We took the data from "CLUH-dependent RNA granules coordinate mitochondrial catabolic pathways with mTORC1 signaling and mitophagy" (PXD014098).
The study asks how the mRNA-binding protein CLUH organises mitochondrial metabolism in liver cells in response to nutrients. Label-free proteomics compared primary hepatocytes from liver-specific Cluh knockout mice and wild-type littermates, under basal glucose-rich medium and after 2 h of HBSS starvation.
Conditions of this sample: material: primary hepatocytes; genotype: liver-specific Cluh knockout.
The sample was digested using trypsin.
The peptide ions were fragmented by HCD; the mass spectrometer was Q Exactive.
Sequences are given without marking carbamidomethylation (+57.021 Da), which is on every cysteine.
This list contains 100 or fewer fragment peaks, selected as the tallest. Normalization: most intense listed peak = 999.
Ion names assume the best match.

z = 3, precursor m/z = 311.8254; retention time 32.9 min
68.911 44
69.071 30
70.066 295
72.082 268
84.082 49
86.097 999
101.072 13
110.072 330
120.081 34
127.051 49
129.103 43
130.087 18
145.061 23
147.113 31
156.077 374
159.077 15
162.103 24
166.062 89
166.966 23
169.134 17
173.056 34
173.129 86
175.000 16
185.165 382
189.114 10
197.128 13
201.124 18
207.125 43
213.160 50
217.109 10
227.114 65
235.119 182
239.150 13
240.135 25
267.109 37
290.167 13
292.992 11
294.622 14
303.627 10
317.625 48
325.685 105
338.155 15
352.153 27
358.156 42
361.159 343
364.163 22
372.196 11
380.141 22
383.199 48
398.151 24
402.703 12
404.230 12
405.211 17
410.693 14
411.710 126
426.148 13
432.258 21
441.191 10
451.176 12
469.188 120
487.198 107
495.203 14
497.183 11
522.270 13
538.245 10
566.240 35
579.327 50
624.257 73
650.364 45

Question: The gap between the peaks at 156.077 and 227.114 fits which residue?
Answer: Observed difference: 71.037. Matching residue: alanine (A). Residue mass: 71.037.

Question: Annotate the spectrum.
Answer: 86.097 imm L/I, 185.165 a2, 156.077 y1, 361.159 y6²⁺, 110.072 imm H, 70.066 imm P, 72.082 imm V, 235.119 PH internal, 469.188 y4-H2O, 487.198 y4, 624.257 y5, 227.114 y2, 213.160 b2, 207.125 PH-CO internal, 358.156 y3, 267.109 HQ(deam) internal, 566.240 PHQ(deam)MA internal, 398.151 HQ(deam)M internal, 364.163 PHQ(deam) internal, 169.134 VP-CO internal, 495.203 PHQ(deam)M internal, 410.693 y7²⁺, 197.128 VP internal

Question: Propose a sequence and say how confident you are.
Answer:
  LVPHQ(deam)MAH - secure, 99%

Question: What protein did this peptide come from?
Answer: Cytochrome c oxidase subunit 5B, mitochondrial (Cox5b, P19536), residues 121 to 128; the same sequence is also encoded elsewhere (other genes: 1).